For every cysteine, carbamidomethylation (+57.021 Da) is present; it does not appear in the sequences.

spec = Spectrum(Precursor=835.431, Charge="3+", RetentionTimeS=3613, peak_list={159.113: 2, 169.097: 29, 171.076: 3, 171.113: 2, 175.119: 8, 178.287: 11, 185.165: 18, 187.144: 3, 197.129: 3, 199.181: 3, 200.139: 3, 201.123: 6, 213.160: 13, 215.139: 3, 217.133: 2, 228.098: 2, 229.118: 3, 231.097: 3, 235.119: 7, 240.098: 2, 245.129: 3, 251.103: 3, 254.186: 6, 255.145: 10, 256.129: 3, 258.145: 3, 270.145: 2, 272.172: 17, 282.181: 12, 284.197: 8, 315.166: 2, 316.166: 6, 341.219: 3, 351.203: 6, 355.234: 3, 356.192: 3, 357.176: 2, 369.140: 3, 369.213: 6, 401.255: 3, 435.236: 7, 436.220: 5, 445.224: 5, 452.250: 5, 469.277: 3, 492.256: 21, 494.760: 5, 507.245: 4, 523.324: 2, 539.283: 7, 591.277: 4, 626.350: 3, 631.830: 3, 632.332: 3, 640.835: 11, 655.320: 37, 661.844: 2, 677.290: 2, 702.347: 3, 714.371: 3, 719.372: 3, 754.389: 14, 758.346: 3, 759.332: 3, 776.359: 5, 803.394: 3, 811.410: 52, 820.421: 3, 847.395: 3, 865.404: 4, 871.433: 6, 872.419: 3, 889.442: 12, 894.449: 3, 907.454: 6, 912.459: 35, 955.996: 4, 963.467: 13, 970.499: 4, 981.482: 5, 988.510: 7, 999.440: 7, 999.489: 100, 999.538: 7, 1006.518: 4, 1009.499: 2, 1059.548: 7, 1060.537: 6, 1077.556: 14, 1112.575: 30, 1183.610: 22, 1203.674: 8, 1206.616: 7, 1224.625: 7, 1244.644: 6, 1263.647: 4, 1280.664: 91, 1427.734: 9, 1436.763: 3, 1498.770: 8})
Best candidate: LVAANSYTSVAFPAISTGVYGYPR
Match probability: 99%
Formula: C116H174N28O34
Theoretical neutral mass: 2503.2747 Da
Matched intensity: 79%
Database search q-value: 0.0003
Taxon: Escherichia coli
Neutral mass: 2503.271 Da
Peaks accounted for: y1 (175.119) | y2 (272.172) | y3 (435.236) | y4 (492.256) | y5 (655.320) | y6 (754.389) | y7 (811.410) | y8 (912.459) | y9 (999.489) | y10 (1112.575) | y11 (1183.610) | y12 (1280.664) | y12++ (640.835) | y13 (1427.734) | y13++ (714.371) | y14 (1498.770) | b2 (213.160) | b3 (284.197) | b4 (355.234) | b5 (469.277) | b7 (719.372) | b8 (820.421) | b9 (907.454) | b10 (1006.518) | b11 (1077.556) | b12 (1224.625) | y2-NH3 (255.145) | y8-H2O (894.449) | y9-H2O (981.482) | y12-NH3 (1263.647) | y12-H2O++ (631.830) | y19-H2O++ (1009.499) | b5-NH3 (452.250) | b6-NH3 (539.283) | b7-NH3 (702.347) | b8-NH3 (803.394) | b9-H2O (889.442) | b10-H2O (988.510) | b11-H2O (1059.548) | b11-NH3 (1060.537) | b12-H2O (1206.616) | a2 (185.165) | internal PA (169.097) | internal VA (171.113) | internal IS (201.123) | internal FP-CO (217.133) | internal FP (245.129) | internal SY (251.103) | internal SVA (258.145) | internal PAI (282.181) | internal AFP (316.166) | internal VAAN (356.192) | internal PAIS (369.213) | y12-H2O++ isotope (632.332)

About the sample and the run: Sample species: Escherichia coli. Conditions of this sample: run type: fraction series; strain: K12; material: affinity pull-down eluate from cell lysate; genotype: SPA-tagged nusG; treatment: anti-FLAG pull-down, bait NusG; extract: sulfo-SDA crosslinked tryptic peptides, peptide size exclusion fraction; fraction: SEC fraction 07. The protease here was trypsin. The peptides were measured on Orbitrap Fusion Lumos.